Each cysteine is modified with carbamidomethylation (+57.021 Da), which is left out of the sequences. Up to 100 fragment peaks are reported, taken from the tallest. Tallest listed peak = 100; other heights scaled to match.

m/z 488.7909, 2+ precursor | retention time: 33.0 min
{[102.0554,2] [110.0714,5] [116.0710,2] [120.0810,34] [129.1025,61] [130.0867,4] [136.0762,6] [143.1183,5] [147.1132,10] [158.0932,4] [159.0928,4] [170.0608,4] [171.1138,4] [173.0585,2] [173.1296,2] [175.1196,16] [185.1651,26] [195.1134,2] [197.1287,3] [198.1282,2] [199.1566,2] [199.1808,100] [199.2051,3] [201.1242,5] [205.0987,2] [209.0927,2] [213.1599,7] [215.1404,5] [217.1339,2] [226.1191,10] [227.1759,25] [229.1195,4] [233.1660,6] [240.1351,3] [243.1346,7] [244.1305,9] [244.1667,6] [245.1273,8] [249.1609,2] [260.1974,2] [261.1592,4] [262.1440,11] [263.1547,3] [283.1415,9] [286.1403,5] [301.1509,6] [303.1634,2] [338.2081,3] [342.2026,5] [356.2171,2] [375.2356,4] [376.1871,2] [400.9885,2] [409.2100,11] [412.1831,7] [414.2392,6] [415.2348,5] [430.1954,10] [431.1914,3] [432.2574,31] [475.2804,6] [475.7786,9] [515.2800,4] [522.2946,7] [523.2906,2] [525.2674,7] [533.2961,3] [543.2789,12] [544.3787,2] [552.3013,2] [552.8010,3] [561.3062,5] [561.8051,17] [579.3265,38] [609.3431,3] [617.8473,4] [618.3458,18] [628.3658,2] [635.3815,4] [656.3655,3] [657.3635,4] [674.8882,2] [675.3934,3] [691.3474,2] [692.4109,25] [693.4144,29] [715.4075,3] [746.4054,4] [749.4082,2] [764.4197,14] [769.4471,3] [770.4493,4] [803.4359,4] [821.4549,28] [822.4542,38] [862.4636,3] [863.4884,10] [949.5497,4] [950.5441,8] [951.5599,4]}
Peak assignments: immonium E 102.0554; immonium F 120.0810; y1-H2O 129.1025; y1-NH3 130.0867; y1 147.1132; a2 185.1651; b2 213.1599; y2-H2O 244.1305; y2 262.1440; b3 342.2026; y3 409.2100; y4 522.2946; y5-NH3 618.3458; y5 635.3815; y6-H2O 746.4054; y6 764.4197; y7 863.4884
Rank 1: IVEILFDK [0.99]
PTMs: none
Chemical formula: C47H77N9O13
Calculated monoisotopic mass: 975.5641 Da
Precursor mass error: +3.2 ppm
Share of listed intensity explained: 27%
Bonds covered: 7 of 7
Neutral mass: 975.567 Da
Probably mixed in: LIIGDKEIFGISR [z=3] - y1 175.1196; b2 227.1759; y3 375.2356; y4 432.2574; y5 579.3265; y6 692.4109; b7 769.4471; y7 821.4549; y8 949.5497

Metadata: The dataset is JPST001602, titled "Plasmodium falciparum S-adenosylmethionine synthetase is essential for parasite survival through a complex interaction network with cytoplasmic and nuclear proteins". Peptides were produced with trypsin as the protease. Fragmented by HCD.